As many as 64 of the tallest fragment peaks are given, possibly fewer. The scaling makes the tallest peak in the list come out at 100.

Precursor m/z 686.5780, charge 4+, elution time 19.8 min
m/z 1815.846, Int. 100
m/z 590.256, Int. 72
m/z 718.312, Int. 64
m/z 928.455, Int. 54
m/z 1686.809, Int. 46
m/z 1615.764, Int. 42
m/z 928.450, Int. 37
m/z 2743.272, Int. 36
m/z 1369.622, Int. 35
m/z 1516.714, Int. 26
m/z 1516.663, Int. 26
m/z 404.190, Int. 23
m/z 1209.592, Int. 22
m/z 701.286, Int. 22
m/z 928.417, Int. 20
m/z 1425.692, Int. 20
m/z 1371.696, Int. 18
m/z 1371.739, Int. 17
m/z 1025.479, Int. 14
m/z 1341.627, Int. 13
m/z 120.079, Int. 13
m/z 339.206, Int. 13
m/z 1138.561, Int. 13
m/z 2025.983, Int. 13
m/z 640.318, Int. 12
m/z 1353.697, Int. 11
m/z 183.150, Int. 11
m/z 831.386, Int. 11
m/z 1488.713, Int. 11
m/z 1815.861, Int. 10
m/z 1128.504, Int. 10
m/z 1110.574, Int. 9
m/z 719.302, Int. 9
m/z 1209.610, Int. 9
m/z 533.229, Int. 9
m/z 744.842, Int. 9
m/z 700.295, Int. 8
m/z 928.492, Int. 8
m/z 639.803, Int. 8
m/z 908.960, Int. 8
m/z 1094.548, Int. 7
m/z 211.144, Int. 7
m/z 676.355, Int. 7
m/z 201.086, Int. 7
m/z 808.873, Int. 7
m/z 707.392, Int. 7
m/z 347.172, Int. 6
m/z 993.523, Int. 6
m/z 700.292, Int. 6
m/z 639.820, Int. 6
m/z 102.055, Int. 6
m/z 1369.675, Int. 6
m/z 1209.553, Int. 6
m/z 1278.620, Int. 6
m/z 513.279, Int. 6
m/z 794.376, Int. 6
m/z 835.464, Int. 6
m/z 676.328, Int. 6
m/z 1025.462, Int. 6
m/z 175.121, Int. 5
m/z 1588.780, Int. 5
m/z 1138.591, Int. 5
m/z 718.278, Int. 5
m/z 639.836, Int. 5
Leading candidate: AAFETRPHDIAC[+57.0215]FVAEPIQGEGGDR
Conf.: 0.99
Lower-ranked matches: none
PTMs: carbamidomethylation on C12; Formula: C118H179N35O39S
Peak annotations:
imm E 102.055
imm F 120.079
y1 175.121
int(PI-CO) 183.150
int(AE) 201.086
int(PI) 211.144
int(PIQ) 339.206
y3 347.172
y4 404.190
y5 533.229
y6 590.256
b6 676.328
y7-H2O 700.295
y7-NH3 701.286
y7 718.312
y15-H2O++ 794.376
y8 831.386
y9 928.450
b9 1025.479
a10 1110.574
b10 1138.561
y12-H2O 1209.592
b11 1209.610
b12 1369.622
a13 1488.713
y14-H2O 1516.663
b13 1516.714
b14 1615.764
b15 1686.809
b16 1815.846
b18 2025.983
precursor 2743.272

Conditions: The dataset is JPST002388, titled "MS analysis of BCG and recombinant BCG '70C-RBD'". Experimental condition: organism: Mycobacterium bovis BCG; medium: Sauton medium; extract: SDS-PAGE gel band, in-gel trypsin digest. Proteolysis was carried out with trypsin. These spectra were measured on TripleTOF 5600.